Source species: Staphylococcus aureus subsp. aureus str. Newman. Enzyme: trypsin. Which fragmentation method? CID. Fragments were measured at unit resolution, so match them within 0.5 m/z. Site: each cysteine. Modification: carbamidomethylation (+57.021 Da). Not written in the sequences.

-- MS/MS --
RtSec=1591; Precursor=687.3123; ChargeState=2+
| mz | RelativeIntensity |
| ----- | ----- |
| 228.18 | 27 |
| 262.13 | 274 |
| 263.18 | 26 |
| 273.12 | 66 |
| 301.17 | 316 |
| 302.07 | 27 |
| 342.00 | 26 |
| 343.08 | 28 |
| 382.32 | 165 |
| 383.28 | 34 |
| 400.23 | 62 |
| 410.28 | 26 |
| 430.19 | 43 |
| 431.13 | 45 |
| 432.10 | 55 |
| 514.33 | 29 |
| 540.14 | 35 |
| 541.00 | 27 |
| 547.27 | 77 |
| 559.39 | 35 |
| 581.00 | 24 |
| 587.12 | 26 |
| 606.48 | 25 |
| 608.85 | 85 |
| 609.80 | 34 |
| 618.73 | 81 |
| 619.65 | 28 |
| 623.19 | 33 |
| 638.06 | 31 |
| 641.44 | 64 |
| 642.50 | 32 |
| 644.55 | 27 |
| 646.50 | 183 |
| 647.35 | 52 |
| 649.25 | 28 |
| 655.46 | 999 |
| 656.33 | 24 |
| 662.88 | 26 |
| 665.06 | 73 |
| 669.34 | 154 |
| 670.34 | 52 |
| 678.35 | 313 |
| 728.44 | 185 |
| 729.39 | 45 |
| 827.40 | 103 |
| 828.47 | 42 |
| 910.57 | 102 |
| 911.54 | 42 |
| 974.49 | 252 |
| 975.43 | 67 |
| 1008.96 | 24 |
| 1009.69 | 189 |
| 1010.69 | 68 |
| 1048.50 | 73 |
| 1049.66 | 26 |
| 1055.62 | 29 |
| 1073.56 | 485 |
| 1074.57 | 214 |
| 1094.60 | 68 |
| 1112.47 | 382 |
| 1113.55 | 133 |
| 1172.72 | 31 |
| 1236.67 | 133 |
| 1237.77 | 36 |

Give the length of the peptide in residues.
Number of residues: 11.

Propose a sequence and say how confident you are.
HYVM[+15.9949]VSTYDSR - confident, 99%

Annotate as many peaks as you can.
- y2, 262.13
- a2, 273.12
- b2, 301.17
- b3-H2O, 382.32
- b3-H2O isotope, 383.28
- b3, 400.23
- b4, 547.27
- y10^2, 618.73
- y5, 641.44
- y5 isotope, 642.50
- b5, 646.50
- b5 isotope, 647.35
- precursor-H2O^2, 678.35
- y6, 728.44
- y6 isotope, 729.39
- y7, 827.40
- y7 isotope, 828.47
- y8, 974.49
- y8 isotope, 975.43
- y9-H2O, 1055.62
- y9, 1073.56
- y9 isotope, 1074.57
- b9-H2O, 1094.60
- b9, 1112.47
- b9 isotope, 1113.55
- y10, 1236.67
- y10 isotope, 1237.77

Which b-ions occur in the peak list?
b2, b3, b4, b5 and b9.